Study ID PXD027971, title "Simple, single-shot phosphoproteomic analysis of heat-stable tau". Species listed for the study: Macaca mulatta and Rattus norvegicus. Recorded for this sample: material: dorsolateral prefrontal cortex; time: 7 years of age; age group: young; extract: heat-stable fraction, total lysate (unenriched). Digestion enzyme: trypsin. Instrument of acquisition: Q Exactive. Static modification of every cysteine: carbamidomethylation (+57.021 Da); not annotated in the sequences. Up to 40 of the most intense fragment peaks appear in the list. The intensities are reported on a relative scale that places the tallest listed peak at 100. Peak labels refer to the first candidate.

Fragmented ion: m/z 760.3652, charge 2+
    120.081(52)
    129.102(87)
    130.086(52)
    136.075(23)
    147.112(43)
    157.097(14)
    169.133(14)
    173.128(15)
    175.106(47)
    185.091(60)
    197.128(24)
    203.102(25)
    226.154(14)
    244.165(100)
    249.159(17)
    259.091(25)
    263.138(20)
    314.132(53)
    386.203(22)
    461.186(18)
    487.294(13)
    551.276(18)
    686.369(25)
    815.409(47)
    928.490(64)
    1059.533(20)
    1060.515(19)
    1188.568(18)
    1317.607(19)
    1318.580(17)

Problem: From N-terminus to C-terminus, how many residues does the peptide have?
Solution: Length: 13 residues.

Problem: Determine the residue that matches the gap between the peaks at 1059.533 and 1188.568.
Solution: The gap is 129.035, which matches glutamate (E), residue mass 129.043.

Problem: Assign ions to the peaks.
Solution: y1 +K at 147.112, y2 +P at 244.165, y6 at 686.369, y7 +E at 815.409, y8 +L at 928.490, y9 +M at 1059.533, y10 +E at 1188.568, y11 +E at 1317.607, b2 +TT at 203.102, b4 +EE at 461.186, y1-H2O at 129.102, y1-NH3 at 130.086, y2-H2O at 226.154, b2-H2O at 185.091, b3-H2O at 314.132, a2 at 175.106, internal EE at 259.091

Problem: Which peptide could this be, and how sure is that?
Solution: TTEEMLEAELEPK
Match confidence: very high, 99%